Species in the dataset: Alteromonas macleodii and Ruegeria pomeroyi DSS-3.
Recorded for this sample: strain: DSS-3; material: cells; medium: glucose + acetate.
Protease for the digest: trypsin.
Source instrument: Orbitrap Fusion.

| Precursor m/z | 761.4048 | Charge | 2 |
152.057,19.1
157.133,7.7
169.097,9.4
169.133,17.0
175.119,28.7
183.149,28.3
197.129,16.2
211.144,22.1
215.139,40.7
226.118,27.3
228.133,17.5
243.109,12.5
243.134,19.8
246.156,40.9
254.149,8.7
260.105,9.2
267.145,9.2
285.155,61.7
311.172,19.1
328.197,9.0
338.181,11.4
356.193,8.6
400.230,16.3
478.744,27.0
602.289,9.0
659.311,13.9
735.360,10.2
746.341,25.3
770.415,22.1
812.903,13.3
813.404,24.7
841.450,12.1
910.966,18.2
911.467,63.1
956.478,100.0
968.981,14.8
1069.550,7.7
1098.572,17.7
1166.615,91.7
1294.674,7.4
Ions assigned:
mz,ion
175.119,y1
246.156,y2
602.289,y6
659.311,y7
746.341,y8
956.478,y10
478.744,y10²⁺
1166.615,y12
1294.674,y14
228.133,b2
285.155,b3
356.193,b4
267.145,b3-H2O
338.181,b4-H2O
328.197,a4
169.097,internal AP
183.149,internal PL-CO
211.144,internal PL
226.118,internal GAP
243.109,internal NGA
Rank 1: LNGAPLPLSGPGSDAR
Estimated confidence: 0.99
Modified residues: none
Theoretical neutral mass: 1520.7947 Da
Error: +0.2 ppm
Share of listed intensity explained: 60%
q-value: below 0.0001
Protein match: Sugar ABC transporter, ATP-binding protein (SPO0378, Q5LXG3)
Location: 316-331
Organism: Ruegeria pomeroyi
Residues the ladder does not order: L1-N2, P5-L6, P7-L8, P11-D14